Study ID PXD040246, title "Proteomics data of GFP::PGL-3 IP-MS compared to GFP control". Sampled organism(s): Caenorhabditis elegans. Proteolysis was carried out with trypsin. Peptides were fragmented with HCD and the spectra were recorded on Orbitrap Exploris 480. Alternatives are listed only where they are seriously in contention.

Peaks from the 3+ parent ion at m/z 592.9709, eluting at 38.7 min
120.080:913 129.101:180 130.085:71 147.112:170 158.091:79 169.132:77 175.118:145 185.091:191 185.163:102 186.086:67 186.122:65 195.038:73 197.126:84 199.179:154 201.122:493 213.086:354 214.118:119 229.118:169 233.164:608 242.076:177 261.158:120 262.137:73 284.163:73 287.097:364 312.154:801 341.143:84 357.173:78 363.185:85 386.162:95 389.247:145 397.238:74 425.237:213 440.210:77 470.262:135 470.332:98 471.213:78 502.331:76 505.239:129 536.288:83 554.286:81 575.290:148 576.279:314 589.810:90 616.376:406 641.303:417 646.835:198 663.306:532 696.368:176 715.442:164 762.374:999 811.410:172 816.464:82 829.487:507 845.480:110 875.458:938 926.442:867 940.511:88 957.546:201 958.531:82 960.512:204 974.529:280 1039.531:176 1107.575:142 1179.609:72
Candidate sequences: {"D(cam)NVVNAFDSC(cam)KPLLK": "about even", "(cam)-DNVVNAFDSC(cam)KPLLK": "less likely"}
Observed mass: 1775.891 Da
Fragment ions (top candidate): 120.08 is F immonium, 129.10 is y1-H2O, 130.09 is y1-NH3, 147.11 is y1, 287.10 is b2, 386.16 is b3, 470.33 is y4, 554.29 is y9^2, 589.81 is y10^2, 646.84 is y11^2, 696.37 is y12^2, 845.48 is y7, 960.51 is y8, 1107.58 is y9